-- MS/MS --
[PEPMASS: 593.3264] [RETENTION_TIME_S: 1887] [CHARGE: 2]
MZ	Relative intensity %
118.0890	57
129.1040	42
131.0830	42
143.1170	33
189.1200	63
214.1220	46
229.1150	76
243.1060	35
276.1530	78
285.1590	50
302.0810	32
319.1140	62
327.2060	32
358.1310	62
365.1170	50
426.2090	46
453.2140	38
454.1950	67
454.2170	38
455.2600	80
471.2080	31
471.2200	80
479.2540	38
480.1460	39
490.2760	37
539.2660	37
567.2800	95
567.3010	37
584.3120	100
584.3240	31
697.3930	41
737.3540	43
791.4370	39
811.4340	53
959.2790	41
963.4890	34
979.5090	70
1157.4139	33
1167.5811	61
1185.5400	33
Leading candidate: IDANGILNVSAV
Confidence in the match: 0.99
Close rivals: -
Elemental formula: C51H88N14O18; Theoretical neutral mass: 1184.6401 Da; Mass error: -1.6 ppm; Share of listed intensity explained: 39%; Taxon: Homo sapiens; Order not fixed by the main ion series: I1-D2, A3-G5, A11-V12
Fragment assignments:
mz,ion
189.1200,y2
276.1530,y3
229.1150,b2
471.2200,b5
584.3120,b6
697.3930,b7
811.4340,b8
453.2140,b5-H2O
454.1950,b5-NH3
567.2800,b6-NH3
979.5090,b10-H2O
584.3240,parent-H2O 2+

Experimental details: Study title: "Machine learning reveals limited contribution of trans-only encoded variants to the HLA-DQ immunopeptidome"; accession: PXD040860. The sample was prepared from Homo sapiens. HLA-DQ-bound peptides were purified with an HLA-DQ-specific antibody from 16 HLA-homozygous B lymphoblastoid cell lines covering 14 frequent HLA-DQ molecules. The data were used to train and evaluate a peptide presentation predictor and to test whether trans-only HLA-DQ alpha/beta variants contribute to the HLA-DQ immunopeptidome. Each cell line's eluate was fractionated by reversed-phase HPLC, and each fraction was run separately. Recorded for this sample: run type: fraction series; strain: IHW09090; material: HLA-homozygous B lymphoblastoid cells; medium: RPMI with 15% fetal bovine serum and sodium pyruvate; extract: HLA-DQ-bound peptides (SPVL3 antibody affinity eluate); fraction: RP-HPLC fraction 23. Digestion protocol: none (no protease). Tandem mass spectra were obtained on TripleTOF 5600.